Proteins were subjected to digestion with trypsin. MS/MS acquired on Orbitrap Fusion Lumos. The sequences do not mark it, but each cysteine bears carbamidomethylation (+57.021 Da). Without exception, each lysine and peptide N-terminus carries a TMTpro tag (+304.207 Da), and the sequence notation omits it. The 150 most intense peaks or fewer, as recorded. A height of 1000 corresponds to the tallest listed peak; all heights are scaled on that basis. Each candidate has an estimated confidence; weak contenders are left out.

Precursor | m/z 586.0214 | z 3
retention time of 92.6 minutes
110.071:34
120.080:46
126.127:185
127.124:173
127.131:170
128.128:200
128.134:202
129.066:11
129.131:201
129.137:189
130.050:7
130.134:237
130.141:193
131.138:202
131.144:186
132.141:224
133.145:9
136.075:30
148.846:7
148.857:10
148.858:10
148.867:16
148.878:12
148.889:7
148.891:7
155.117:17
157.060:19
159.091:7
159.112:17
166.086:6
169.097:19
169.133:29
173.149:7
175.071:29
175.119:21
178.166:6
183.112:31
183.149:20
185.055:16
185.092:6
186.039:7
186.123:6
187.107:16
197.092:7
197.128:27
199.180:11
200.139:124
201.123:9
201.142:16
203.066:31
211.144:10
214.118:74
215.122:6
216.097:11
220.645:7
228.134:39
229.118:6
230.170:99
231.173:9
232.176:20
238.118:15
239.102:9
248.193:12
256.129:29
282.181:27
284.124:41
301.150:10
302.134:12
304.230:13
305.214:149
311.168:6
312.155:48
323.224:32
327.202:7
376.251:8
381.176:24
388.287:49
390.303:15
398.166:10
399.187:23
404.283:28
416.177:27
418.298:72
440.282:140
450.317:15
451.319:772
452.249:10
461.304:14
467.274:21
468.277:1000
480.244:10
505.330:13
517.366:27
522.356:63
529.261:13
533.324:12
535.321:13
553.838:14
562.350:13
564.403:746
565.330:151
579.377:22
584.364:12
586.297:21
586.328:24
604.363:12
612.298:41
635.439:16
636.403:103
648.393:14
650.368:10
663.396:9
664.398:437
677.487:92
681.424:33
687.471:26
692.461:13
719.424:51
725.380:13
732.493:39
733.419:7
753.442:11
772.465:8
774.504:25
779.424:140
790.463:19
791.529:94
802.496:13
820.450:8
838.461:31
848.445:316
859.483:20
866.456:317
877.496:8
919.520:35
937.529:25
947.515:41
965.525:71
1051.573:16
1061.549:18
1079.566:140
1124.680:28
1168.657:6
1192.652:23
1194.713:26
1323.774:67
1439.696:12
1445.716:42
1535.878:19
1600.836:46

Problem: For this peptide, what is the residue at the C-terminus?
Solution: K, lysine.

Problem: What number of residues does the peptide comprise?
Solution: The peptide has 10 residues.

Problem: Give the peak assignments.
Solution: 451.319 y1 +K | 564.403 y2 +L | 677.487 y3 +I | 791.529 y4 +N | 468.277 b1 +Y | 565.330 b2 +P | 664.398 b3 +V | 779.424 b4 +N[+0.9840] | 866.456 b5 +S | 965.525 b6 +V | 1079.566 b7 +N | 1192.652 b8 +I | 774.504 y4-NH3 | 848.445 b5-H2O | 947.515 b6-H2O | 1061.549 b7-H2O | 440.282 a1 | 636.403 a3 | 838.461 a5 | 937.529 a6 | 1051.573 a7 | 159.112 int(SV-CO) | 169.097 int(SV-H2O) | 169.133 int(PV-CO) | 175.071 int(N[+0.9840]S-CO) | 185.055 int(N[+0.9840]S-H2O) | 186.123 int(VN-CO) | 187.107 int(SV) | 197.128 int(PV) | 200.139 int(NI-CO) | 203.066 int(N[+0.9840]S) | 214.118 int(VN) | 228.134 int(NI) | 284.124 int(VN[+0.9840]S-H2O) | 301.150 int(SVN) | 302.134 int(VN[+0.9840]S) | 312.155 int(PVN[+0.9840]) | 327.202 int(VNI) | 399.187 int(PVN[+0.9840]S) | 416.177 int(N[+0.9840]SVN) | 612.298 int(PVN[+0.9840]SVN) | 136.075 Imm-Y | 305.214 whole tag | 126.127 reporter | 127.124 reporter | 127.131 reporter | 128.128 reporter | 128.134 reporter | 129.131 reporter | 129.137 reporter | 130.134 reporter | 130.141 reporter | 131.138 reporter | 131.144 reporter | 132.141 reporter | 133.145 reporter | 201.142 int(NI-CO) iso1 | 215.122 int(VN) iso1

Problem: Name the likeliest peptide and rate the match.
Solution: YPVN[+0.9840]SVNILK
Confidence: confident, 99%

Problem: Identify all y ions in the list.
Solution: y1, y2, y3 and y4.

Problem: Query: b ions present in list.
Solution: b1, b2, b3, b4, b5, b6, b7 and b8.